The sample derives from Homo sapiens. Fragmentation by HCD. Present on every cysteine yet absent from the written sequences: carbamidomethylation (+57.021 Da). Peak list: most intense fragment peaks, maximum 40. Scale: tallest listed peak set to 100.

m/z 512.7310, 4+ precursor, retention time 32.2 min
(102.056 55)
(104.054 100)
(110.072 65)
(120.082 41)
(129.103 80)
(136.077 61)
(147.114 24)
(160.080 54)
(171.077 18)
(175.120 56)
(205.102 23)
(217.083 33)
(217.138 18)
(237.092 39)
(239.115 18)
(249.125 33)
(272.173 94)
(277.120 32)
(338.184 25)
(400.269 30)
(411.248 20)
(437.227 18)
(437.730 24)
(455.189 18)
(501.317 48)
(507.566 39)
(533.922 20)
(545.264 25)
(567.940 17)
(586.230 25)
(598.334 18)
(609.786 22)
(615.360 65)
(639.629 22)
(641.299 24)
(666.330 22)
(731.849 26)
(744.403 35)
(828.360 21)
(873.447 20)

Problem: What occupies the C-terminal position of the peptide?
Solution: Arginine (R).

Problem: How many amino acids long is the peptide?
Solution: Its length is 17 residues.

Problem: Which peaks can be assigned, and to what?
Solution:
y1 +R 175.120
y2 +P 272.173
y3 +K 400.269
y4 +T 501.317
y5 +N 615.360
y6 +E 744.403
y7 +E 873.447
y7^2+ 437.227
y9^2+ +TD 545.264
y10^2+ +E 609.786
y11^2+ +L 666.330
y12^2+ +M 731.849
y13^3+ +H 533.922
y16^3+ +TDT 639.629
b5 586.230
y5-NH3 598.334
a2 205.102
int. TD 217.083
int. TH 239.115
int. TDTH 455.189
Imm-E 102.056
Imm-M 104.054
Imm-H 110.072

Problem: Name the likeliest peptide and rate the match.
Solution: MTDTHMLETDEENTKPR [secure, 99%]

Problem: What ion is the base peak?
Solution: m/z 104.054, ion Imm-M, the immonium ion of methionine.

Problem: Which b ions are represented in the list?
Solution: b5.